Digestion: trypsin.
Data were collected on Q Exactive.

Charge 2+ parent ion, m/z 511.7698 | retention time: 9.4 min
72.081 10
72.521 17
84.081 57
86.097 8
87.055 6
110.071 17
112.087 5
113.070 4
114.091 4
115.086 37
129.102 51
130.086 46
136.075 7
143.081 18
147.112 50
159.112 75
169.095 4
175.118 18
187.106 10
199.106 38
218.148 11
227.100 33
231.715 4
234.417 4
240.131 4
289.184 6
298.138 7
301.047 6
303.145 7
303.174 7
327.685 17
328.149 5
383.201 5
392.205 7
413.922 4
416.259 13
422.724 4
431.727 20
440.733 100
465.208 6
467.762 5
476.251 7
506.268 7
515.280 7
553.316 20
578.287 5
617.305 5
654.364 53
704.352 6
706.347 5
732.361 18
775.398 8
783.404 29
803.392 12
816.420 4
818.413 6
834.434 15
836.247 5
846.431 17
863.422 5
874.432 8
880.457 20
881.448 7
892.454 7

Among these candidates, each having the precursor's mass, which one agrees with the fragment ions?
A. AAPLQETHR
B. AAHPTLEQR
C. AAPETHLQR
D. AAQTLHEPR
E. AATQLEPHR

C. Matched b and y ions per candidate: 8 for A, 6 for B, 13 for C, 5 for D and 5 for E.

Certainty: 0.99
Fragment ions: 175.118 [y1+] | 303.174 [y2+] | 416.259 [y3+] | 553.316 [y4+] | 654.364 [y5+] | 327.685 [y5++] | 783.404 [y6+] | 392.205 [y6++] | 880.457 [y7+] | 440.733 [y7++] | 476.251 [y8++] | 143.081 [b2+] | 240.131 [b3+] | 383.201 [y6-H2O++] | 863.422 [y7-NH3+] | 431.727 [y7-H2O++] | 115.086 [a2+] | 298.138 [int APE] | 328.149 [int PET] | 465.208 [int PETH] | 578.287 [int PETHL] | 706.347 [int PETHLQ] | 86.097 [immonium L/I] | 110.071 [immonium H] | 112.087 [immonium R-NH3]
Probable second peptide in the scan: SVYRPEAAK [z=2] - 147.112 [y1+] | 187.106 [b2+] | 218.148 [y2+] | 289.184 [y3+] | 506.268 [b4+] | 515.280 [y5+] | 732.361 [b6+] | 874.432 [b8+]